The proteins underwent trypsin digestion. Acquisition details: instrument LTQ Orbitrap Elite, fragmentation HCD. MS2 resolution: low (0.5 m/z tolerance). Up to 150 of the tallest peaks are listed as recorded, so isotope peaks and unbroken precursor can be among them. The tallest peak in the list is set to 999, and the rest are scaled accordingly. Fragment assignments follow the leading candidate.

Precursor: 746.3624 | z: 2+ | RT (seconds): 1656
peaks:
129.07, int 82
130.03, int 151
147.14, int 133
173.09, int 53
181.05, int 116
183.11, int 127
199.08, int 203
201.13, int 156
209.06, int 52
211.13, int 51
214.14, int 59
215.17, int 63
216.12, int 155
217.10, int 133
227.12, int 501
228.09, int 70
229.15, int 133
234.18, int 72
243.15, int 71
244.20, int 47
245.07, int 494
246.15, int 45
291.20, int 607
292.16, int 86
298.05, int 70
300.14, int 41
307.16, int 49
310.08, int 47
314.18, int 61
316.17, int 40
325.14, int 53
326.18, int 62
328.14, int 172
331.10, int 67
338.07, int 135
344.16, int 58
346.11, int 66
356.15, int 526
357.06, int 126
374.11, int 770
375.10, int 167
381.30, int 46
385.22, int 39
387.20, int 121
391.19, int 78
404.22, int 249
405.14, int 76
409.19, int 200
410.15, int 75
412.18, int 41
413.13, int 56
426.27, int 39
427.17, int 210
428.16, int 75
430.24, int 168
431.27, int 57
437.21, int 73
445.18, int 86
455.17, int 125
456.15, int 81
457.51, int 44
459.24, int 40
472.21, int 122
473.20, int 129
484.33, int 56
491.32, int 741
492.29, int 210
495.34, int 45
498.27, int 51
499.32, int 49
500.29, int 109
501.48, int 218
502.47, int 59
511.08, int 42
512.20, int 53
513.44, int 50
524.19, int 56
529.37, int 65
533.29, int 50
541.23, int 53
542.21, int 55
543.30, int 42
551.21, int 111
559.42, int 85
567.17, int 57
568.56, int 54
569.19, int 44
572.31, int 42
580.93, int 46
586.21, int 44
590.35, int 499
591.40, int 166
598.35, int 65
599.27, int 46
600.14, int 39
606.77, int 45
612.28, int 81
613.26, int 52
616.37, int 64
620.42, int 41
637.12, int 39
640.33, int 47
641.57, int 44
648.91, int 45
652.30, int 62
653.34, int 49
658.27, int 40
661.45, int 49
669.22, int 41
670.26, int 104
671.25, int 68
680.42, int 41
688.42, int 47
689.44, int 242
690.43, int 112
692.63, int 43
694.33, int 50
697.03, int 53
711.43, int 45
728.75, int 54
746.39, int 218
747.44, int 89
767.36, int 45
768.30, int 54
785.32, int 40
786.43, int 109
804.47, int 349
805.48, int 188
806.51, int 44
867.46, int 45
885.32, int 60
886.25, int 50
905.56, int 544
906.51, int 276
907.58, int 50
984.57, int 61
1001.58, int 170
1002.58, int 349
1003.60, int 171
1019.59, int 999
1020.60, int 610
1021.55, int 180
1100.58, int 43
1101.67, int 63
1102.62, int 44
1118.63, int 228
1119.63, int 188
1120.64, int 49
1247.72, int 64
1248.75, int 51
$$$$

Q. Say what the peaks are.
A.
- 147.14: y1
- 234.18: y2
- 291.20: y3
- 404.22: y4
- 491.32: y5
- 590.35: y6
- 689.44: y7
- 804.47: y8
- 905.56: y9
- 1019.59: y10
- 1118.63: y11
- 1247.72: y12
- 245.07: b2
- 374.11: b3
- 473.20: b4
- 129.07: y1-H2O
- 130.03: y1-NH3
- 216.12: y2-H2O
- 387.20: y4-NH3
- 1002.58: y10-NH3
- 1100.58: y11-H2O
- 227.12: b2-H2O
- 356.15: b3-H2O
- 455.17: b4-H2O
- 569.19: b5-H2O
- 670.26: b6-H2O
- 785.32: b7-H2O
- 346.11: a3
- 445.18: a4
- 1001.58: y10-H2O or b9
- 357.06: b3-H2O iso1
- 375.10: b3 iso1
- 405.14: y4 iso1
- 492.29: y5 iso1
- 591.40: y6 iso1
- 690.43: y7 iso1
- 805.48: y8 iso1
- 906.51: y9 iso1
- 1003.60: y10-NH3 iso1
- 1020.60: y10 iso1
- 1119.63: y11 iso1
- 1248.75: y12 iso1

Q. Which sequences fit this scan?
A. EDEVNTDVVSIGSK, probability 99%

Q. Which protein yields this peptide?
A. Transcription elongation factor GreA (greA, B8I5W3, Ruminiclostridium cellulolyticum), residues 79 to 92.

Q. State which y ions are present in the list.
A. y1, y2, y3, y4, y5, y6, y7, y8, y9, y10, y11 and y12.

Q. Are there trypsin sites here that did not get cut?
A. Zero missed sites.